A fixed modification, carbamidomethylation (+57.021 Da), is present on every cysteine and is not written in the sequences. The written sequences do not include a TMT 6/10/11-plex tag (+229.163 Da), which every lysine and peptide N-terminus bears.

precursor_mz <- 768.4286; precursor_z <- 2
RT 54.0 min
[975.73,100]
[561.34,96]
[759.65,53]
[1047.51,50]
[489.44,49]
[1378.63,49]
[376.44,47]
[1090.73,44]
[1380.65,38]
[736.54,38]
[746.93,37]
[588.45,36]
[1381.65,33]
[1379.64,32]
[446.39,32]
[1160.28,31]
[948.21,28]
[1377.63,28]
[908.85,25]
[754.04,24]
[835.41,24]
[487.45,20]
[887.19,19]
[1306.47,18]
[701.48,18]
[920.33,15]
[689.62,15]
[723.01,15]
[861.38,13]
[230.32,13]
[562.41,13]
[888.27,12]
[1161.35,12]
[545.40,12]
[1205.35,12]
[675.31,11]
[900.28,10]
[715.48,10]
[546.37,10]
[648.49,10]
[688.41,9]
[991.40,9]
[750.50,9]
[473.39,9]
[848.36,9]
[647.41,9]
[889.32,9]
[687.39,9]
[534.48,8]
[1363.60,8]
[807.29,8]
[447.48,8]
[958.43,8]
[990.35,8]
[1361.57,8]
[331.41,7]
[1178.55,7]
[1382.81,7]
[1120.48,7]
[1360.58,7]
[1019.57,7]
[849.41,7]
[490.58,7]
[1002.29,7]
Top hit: TDDNCIVLK
Reliability: 99%
Runners-up: nothing close
Modifications: only the fixed ones; Theoretical neutral mass: 1534.8431 Da; Intensity explained: 47%; Bond coverage: 8 of 8; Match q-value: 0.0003; Protein: Armadillo repeat-containing protein 8 (ARMC8, Q8IUR7); Protein positions: 271-279; Species: Homo sapiens
Matched peaks:
mz,ion
975.73,y6
561.34,b3
759.65,p-H2O(2+)
1047.51,b7
489.44,y2
376.44,y1
1090.73,y7
588.45,y3
446.39,b2
835.41,b5
701.48,y4
861.38,y5
562.41,b3 isotope
675.31,b4
647.41,a4
447.48,b2 isotope
958.43,y6-NH3
331.41,b1
1019.57,a7
490.58,y2 isotope

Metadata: Source organism: Homo sapiens. Conditions of this sample: run type: fraction series; material: hiPSC-derived pancreatic endocrine cells and adult pancreatic islets (mixed in TMT pool); extract: basic pH reversed-phase peptide fraction. Enzymatic digestion was performed using trypsin. Data were collected with CID fragmentation on Orbitrap Fusion. Fragment m/z values are accurate only to about 0.5.